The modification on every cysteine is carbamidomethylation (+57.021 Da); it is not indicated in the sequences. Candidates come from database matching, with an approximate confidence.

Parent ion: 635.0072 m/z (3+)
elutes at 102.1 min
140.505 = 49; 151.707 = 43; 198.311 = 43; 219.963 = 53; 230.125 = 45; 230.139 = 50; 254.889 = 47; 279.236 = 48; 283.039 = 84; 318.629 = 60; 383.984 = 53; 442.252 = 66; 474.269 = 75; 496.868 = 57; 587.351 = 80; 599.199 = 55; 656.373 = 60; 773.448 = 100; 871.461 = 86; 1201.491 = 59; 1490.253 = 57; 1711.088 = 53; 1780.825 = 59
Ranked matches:
#1 RIESAVSQMQSVIELGR - 90%
Modified residues: none
Elemental formula: C79H139N25O27S
Explained intensity: 34%
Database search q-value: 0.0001
Source protein: Isoleucine--tRNA ligase, cytoplasmic (IARS1, A0A671U5C9)
Order taken from the database: R1-V6, S7-Q8, M9-Q10, S11-V12, E14-R17
Fragment annotation: 442.252 -> y8-H2O^2, 474.269 -> y4, 587.351 -> y5, 656.373 -> b6, 773.448 -> y7, 871.461 -> b8

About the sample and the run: Species sampled: Sparus aurata. The peptides result from digestion with trypsin. Instrument of acquisition: Q Exactive.